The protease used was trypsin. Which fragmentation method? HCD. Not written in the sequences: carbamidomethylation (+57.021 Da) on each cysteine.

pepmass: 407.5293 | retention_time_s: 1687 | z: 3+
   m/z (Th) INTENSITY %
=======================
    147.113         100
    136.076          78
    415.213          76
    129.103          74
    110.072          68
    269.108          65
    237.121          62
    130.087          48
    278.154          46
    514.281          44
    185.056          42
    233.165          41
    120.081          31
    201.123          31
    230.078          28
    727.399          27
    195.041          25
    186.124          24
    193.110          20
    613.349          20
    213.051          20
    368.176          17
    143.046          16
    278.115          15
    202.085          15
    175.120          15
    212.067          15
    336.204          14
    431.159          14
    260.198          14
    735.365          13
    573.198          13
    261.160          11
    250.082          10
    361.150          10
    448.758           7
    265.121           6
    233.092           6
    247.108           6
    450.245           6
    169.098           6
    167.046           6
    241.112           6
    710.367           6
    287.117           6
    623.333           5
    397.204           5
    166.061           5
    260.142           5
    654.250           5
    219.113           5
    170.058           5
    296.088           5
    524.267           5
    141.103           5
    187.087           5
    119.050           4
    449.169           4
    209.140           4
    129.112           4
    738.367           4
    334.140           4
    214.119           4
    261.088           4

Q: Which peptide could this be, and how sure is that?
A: DNTYNVVHMK
Estimated confidence: 0.99

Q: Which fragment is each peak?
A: y1 = 147.113, Y immonium = 136.076, y3 = 415.213, y1-H2O = 129.103, H immonium = 110.072, int. HM = 269.108, y1-NH3 = 130.087, y2 = 278.154, y4 = 514.281, b2 = 230.078, y6 = 727.399, int. NV-CO = 186.124, y5 = 613.349, b2-NH3 = 213.051, int. VHM = 368.176, int. YN = 278.115, a2 = 202.085, b2-H2O = 212.067, int. VVH = 336.204, int. TY = 265.121, int. TY-H2O = 247.108, int. NVVH = 450.245, int. HM-CO = 241.112, y6-NH3 = 710.367, y3-H2O = 397.204, y2-H2O = 260.142, int. NV = 214.119

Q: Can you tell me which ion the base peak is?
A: Peak at m/z 147.113, assigned y1: the last residue (K), charge 1+.

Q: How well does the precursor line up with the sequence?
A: Calculation gives m/z 407.5291, hence an error of +0.4 ppm.

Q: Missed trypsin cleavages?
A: No.

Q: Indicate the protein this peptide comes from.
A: Dual specificity tyrosine-phosphorylation-regulated kinase 4 (DYRK4, Q9NR20), residues 161 to 170.